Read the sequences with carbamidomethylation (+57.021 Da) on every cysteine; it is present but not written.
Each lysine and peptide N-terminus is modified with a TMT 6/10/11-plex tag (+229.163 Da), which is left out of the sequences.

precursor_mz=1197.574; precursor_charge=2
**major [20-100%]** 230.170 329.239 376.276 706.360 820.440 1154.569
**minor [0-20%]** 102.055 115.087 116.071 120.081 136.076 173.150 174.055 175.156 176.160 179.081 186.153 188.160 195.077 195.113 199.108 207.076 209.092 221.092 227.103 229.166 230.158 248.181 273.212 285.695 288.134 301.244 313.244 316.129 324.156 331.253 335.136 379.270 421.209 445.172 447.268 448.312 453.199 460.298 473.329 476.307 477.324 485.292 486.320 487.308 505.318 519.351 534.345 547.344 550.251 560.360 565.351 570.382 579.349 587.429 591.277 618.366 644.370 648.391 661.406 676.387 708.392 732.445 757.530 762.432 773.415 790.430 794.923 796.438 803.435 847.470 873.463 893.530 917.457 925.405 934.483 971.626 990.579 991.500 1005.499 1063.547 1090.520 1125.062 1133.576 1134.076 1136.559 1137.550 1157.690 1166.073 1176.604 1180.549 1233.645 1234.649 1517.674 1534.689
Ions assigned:
imm(E)	102.055
imm(F)	120.081
intact tag	230.170
a1	301.244
b1	329.239
y1	376.276
a2	448.312
y2-NH3	460.298
b2	476.307
y2	477.324
a3	519.351
b3	547.344
y3-CH4SO	560.360
a4	648.391
y4-CH4SO	661.406
b4	676.387
y5-CH4SO	732.445
a5	762.432
b5	790.430
y5	796.438
y6-CH4SO	847.470
b6-CH4SO	873.463
y8-CH4SO	1063.547
b8-CH4SO	1090.520
y10-CH4SO	1233.645
y10-CH4SO 13C	1234.649
Peptide: VFAENM[Oxidation]CGLSEDATM[Oxidation]TK
How sure: very strong
Monoisotopic mass: 2393.1319 Da; Intensity explained: 46%; Backbone bonds with an ion: 8 of 16; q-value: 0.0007; From protein: Myosin-binding protein C, slow-type (Mybpc1, A0A571BEN1); Position in protein: 974-990; Measured neutral mass: 2393.133 Da

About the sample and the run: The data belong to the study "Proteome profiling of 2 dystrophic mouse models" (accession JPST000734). Species: Mus musculus. Recorded for this sample: strain: C57BL/6 background; material: tibialis anterior muscle; health: mixed: healthy and Duchenne muscular dystrophy models; time: 16 weeks of age; multiplexed genotypes: wild type, mdx, mdx52 (3 mice each); fraction: IEF fraction 19. Digestion of the proteins employed trypsin. The instrument was Q Exactive, and the fragmentation method was HCD.